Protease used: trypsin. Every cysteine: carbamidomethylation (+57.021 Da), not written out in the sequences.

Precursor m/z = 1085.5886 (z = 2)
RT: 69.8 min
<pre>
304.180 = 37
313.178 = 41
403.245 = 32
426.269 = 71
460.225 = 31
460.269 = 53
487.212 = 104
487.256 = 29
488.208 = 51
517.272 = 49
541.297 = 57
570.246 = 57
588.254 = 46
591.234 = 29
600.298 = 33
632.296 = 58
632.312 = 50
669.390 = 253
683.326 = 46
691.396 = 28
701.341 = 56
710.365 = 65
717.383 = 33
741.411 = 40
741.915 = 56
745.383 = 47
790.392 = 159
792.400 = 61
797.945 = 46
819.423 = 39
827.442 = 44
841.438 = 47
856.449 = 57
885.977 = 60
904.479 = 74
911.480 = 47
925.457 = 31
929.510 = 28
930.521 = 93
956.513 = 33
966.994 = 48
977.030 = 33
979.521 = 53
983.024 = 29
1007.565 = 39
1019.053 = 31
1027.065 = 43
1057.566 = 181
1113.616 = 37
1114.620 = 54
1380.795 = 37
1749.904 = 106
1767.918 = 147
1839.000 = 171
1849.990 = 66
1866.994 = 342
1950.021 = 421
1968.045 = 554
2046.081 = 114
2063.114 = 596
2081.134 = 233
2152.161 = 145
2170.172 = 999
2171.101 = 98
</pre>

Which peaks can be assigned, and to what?
y5 (460.269) | y8 +TND (790.392) | y11 +PLI (1113.616) | b4 (426.269) | b5 +D (541.297) | b6 +K (669.390) | b8 +PY (929.510) | b10 +GA (1057.566) | b13 +PLI (1380.795) | b14++ +T (741.411) | b17 +NDG (1767.918) | b18 +V (1866.994) | b19 +T (1968.045) | b20 +I (2081.134) | b17-H2O (1749.904) | b18-NH3 (1849.990) | b19-H2O (1950.021) | b20-H2O (2063.114) | a18 (1839.000) | prec (2170.172) | b14++ iso1 (741.915)

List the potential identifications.
* NVVLDKPYGAPLITNDGVTIA, probability 0.99